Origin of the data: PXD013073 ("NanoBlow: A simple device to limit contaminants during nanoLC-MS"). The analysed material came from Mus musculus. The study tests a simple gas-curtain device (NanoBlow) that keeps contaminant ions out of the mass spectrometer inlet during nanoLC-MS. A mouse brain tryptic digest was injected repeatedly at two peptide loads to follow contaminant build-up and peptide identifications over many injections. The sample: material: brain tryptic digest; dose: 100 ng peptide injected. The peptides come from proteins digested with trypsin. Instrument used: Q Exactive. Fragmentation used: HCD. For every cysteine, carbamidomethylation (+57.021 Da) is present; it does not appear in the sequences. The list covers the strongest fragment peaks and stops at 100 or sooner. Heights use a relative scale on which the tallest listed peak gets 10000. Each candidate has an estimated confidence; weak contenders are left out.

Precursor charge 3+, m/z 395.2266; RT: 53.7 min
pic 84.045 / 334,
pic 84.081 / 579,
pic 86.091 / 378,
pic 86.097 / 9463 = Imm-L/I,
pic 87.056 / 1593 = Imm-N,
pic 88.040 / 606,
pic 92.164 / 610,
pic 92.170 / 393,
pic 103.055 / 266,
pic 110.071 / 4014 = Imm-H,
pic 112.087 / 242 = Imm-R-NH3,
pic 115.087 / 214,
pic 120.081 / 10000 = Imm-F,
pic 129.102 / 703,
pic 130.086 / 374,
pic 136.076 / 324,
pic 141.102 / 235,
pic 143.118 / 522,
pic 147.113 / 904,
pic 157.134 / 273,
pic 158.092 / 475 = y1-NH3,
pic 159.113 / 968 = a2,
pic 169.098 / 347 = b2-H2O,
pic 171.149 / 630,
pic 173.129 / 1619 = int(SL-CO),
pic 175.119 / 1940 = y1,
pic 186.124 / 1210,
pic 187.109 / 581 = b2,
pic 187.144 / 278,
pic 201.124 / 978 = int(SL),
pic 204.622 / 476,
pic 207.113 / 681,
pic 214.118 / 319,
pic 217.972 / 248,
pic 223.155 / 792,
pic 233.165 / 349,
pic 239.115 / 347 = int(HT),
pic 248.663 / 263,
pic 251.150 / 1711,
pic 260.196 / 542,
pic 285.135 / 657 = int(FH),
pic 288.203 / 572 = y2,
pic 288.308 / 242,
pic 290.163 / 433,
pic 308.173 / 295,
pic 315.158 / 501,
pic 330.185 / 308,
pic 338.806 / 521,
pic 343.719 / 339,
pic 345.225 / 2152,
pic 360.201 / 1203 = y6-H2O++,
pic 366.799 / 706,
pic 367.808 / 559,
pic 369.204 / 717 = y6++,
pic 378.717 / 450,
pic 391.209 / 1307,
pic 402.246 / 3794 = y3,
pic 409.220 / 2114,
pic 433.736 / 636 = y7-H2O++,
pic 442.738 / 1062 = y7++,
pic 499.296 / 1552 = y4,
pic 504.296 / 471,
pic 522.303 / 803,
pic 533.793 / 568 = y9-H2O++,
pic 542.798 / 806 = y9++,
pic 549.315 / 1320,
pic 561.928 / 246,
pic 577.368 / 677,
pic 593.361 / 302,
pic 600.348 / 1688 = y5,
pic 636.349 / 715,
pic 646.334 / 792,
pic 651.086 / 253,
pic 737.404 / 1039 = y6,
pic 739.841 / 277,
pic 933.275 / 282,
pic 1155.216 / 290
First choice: VSLFHTPNLR (almost certain)
Formula: C54H86N16O14
Mass error: +5.9 ppm
Intensity explained: 61%
Bonds covered: 9 of 9
Neutral mass: 1182.658 Da
Residues whose order the peaks leave open: none